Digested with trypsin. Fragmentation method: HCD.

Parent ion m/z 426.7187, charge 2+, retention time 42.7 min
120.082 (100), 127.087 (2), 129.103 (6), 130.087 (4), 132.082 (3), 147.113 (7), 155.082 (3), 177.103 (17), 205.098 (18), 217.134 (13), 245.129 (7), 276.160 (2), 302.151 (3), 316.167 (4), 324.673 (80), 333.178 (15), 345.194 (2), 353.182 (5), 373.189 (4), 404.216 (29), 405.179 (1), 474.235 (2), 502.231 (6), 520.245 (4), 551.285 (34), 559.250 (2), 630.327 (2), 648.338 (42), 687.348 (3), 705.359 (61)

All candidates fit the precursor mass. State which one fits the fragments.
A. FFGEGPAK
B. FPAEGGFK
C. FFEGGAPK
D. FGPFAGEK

Answer: D
Looking at matched b and y ions, we get 3 for A, 7 for B, 3 for C and 11 for D.

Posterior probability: 0.99
Fragment assignments: immonium F at 120.082, int. GP-CO at 127.087, y1-H2O at 129.103, y1-NH3 at 130.087, y1 at 147.113, int. GP at 155.082, a2 at 177.103, b2 at 205.098, int. PF-CO at 217.134, int. PF at 245.129, y2 at 276.160, b3 at 302.151, int. PFA at 316.167, y6²⁺ at 324.673, y3 at 333.178, y7²⁺ at 353.182, int. GPFA at 373.189, y4 at 404.216, int. FAGE at 405.179, int. PFAGE at 502.231, y5 at 551.285, y6-H2O at 630.327, y6 at 648.338, y7-H2O at 687.348, y7 at 705.359